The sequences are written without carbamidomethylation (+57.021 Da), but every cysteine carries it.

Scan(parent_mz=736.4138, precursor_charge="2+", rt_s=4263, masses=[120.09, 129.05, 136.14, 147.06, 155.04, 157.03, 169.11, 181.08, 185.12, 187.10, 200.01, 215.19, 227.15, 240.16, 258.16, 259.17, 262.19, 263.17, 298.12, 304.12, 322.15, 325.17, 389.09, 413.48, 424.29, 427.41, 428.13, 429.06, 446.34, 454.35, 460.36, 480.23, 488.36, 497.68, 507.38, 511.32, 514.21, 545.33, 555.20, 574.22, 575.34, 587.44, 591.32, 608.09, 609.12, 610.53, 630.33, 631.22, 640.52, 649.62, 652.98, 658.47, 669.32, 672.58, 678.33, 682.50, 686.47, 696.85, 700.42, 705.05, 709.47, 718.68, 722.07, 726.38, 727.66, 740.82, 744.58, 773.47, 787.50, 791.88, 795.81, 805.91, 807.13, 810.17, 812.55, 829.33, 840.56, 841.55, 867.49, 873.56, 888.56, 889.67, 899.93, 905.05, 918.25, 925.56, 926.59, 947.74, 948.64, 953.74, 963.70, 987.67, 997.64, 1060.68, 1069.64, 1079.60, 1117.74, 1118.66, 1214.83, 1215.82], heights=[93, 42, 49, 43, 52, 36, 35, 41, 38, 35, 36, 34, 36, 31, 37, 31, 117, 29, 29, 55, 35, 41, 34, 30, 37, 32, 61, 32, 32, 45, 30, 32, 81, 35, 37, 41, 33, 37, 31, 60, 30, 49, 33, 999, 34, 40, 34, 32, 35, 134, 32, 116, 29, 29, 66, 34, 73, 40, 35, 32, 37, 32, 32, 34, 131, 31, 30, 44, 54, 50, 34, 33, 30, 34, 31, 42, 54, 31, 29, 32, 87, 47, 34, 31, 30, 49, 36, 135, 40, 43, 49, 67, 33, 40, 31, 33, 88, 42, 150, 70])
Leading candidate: VGTPGICTVVLIDK
Confidence: 99%
Modifications: only the fixed ones | Chemical formula: C65H114N16O20S | Theoretical neutral mass: 1470.8116 Da | Intensity explained: 45% | Cleavages seen: 10 of 13 | Taxon: Toxoplasma gondii | Residues the ladder does not order: V1-G2, D13-K14
Ion assignments:
262.19  y2
488.36  y4
587.44  y5
686.47  y6
787.50  y7
947.74  y8
1060.68  y9
1117.74  y10
1214.83  y11
608.09  y11++
658.47  y12++
258.16  b3
649.62  y12-H2O++
240.16  b3-H2O
507.38  b6-H2O
867.49  b9-H2O
1079.60  b11-H2O
727.66  prec-H2O++
948.64  y8 M+1
1118.66  y10 M+1
1215.82  y11 M+1

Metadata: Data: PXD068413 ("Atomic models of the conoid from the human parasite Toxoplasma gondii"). The analysed material came from Toxoplasma gondii. The digestion used trypsin. The mass spectrometer used for acquisition was Orbitrap Eclipse. Low-resolution MS/MS; allow 0.5 m/z on fragment masses.